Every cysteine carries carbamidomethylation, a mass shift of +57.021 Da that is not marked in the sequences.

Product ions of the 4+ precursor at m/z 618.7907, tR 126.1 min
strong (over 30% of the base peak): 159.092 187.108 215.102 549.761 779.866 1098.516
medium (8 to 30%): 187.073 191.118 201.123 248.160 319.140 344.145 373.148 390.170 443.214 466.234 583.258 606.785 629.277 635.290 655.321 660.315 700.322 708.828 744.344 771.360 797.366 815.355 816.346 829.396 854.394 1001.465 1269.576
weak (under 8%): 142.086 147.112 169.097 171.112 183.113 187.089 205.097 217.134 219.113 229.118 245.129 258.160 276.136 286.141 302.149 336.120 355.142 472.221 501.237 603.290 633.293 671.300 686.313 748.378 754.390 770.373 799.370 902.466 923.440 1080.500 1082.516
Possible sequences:
  DVEVGEWVAAFGNPFGHGHSMTK (99%)
Modified residues: none | Molecular formula: C111H158N30O33S | Calculated monoisotopic mass: 2471.1328 Da | Share of listed intensity explained: 87% | Cleavages seen: 19 of 22 | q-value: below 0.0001 | Neutral mass: 2471.134 Da
Assignments: y1 = 147.112, immonium W = 159.092, int VA = 171.112, int GE = 187.073, a2 = 187.108, int AF-CO = 191.118, int VE-CO = 201.123, int FG = 205.097, b2 = 215.102, int PF-CO = 217.134, int AF = 219.113, int VE = 229.118, int PF = 245.129, y2 = 248.160, int AFG = 276.136, int EVG = 286.141, y5 2+ = 302.149, int FGN = 319.140, b3 = 344.145, int GEW-H2O = 355.142, int GEW = 373.148, b4 = 443.214, y4 = 466.234, int VGEW = 472.221, y9 2+ = 501.237, y10 2+ = 549.761, y5 = 603.290, y11 2+ = 606.785, b6 = 629.277, int PFGHGH = 633.293, y12 2+ = 635.290, y6 = 660.315, y13-NH3 2+ = 700.322, y13 2+ = 708.828, y14 2+ = 744.344, y15-NH3 2+ = 771.360, y15 2+ = 779.866, y7 = 797.366, b7 = 815.355, y16 2+ = 829.396, y8 = 854.394, y9 = 1001.465, y10-H2O = 1080.500, y10 = 1098.516, y12 = 1269.576

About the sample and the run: Sample details: organism: Bdellovibrio bacteriovorus; material: cells; extract: whole cell extract; method: Q Exactive, HCD, 120 min gradient. Protease: trypsin. Ion dissociation was performed by HCD.